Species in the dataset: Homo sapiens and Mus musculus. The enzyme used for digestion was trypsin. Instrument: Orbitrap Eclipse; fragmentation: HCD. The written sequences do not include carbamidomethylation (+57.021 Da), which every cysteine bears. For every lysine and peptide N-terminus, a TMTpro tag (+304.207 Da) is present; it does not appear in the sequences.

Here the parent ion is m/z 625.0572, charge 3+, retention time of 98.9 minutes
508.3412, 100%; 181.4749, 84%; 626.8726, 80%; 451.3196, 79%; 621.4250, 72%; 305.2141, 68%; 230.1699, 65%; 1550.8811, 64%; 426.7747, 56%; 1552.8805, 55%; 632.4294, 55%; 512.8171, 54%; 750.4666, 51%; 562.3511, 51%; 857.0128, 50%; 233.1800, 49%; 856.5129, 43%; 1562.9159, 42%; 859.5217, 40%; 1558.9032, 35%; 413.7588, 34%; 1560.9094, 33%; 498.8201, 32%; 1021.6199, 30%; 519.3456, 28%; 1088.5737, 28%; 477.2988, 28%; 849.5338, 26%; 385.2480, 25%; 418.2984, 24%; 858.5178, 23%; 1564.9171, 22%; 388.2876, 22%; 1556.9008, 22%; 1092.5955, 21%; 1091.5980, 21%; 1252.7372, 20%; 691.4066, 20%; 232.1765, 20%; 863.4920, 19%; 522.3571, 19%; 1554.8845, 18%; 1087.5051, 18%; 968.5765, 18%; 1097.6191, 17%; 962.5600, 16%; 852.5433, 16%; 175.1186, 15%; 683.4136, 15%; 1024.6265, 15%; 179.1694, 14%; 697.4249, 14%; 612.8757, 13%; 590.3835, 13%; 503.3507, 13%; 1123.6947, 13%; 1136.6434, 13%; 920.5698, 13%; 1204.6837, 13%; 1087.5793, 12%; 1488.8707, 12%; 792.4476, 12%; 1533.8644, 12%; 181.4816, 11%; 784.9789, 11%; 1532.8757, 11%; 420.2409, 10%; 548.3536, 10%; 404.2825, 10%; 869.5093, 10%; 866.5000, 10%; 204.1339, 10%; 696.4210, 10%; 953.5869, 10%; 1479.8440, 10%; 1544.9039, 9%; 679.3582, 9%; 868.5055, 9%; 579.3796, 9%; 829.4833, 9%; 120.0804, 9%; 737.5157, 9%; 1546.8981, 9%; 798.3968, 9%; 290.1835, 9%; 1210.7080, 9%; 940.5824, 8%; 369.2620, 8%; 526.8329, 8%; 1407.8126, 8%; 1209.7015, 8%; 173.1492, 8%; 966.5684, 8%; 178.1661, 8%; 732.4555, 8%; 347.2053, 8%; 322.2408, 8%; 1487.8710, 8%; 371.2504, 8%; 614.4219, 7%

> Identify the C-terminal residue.
Lysine, symbol K.

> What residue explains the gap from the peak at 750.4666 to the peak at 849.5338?
A gap of 99.0672 fits valine (V), residue mass 99.0684.

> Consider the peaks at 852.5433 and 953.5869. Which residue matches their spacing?
The separation is 101.0436, consistent with threonine (T) at residue mass 101.0477.

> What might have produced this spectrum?
KDTAVELGK
Estimated probability: 99%

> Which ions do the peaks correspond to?
whole tag 305.21; b1 2+ 369.26; b2 2+ 426.77; y1 451.32; b3 2+ 477.30; y2 508.34; b4 2+ 512.82; b5 2+ 562.35; y3 621.43; b6 2+ 626.87; b7 2+ 683.41; y4-H2O 732.46; b1 737.52; y4 750.47; y5 849.53; b2 852.54; y6 920.57; b3 953.59; y7 1021.62; b4 1024.63; b5 1123.69; y8 1136.64; b6 1252.74

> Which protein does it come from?
Microtubule-associated protein 1A (Map1a, Q9QYR6, Mus musculus), residues 1403 to 1411.

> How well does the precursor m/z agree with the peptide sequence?
Computed m/z 625.0573, giving -0.2 ppm error.

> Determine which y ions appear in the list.
y1, y2, y3, y4, y5, y6, y7 and y8.

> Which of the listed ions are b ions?
b1, b2, b3, b4, b5, b6 and b7.